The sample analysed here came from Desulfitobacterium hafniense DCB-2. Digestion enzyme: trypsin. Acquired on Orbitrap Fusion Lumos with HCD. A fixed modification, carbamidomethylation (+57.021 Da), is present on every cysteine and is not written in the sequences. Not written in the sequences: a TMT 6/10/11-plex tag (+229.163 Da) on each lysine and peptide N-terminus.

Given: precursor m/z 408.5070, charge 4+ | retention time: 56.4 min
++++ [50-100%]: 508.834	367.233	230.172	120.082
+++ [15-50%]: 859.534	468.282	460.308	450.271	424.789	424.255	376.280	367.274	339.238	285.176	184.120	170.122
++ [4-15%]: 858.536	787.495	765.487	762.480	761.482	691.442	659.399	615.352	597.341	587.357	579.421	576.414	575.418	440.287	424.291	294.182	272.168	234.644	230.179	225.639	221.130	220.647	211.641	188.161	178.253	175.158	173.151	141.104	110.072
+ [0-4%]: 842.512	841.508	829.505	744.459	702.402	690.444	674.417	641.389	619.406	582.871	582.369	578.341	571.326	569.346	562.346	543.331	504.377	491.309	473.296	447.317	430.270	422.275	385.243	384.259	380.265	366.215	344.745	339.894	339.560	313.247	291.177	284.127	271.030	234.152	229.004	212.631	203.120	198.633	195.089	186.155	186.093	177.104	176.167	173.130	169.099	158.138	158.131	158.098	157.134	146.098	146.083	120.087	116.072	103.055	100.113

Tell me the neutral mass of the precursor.
The expression (m/z − 1.00728) × 4 evaluates to 1629.999 Da.

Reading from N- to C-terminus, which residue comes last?
Lysine, i.e. K.

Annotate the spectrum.
110.072 H immonium | 120.082 F immonium | 141.104 int PA-CO | 169.099 int PA | 184.120 b1²⁺ | 225.639 b2-H2O²⁺ | 230.172 whole tag | 234.644 b2²⁺ | 284.127 int PAD | 339.238 a1 | 339.560 y5³⁺ | 339.894 y5³⁺ iso1 | 367.233 b1 | 367.274 y2²⁺ | 376.280 y1 | 424.789 y3²⁺ | 440.287 a2 | 450.271 b2-H2O | 460.308 y4²⁺ | 468.282 b2 | 473.296 int DK | 508.834 y5²⁺ | 582.369 y6²⁺ | 582.871 y6²⁺ iso1 | 587.357 a3 | 597.341 b3-H2O | 615.352 b3 | 641.389 int PADK

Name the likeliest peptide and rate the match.
HTFPADKK [very high]

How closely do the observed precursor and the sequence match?
The deviation from the calculated m/z of 408.5026 is +10.9 ppm.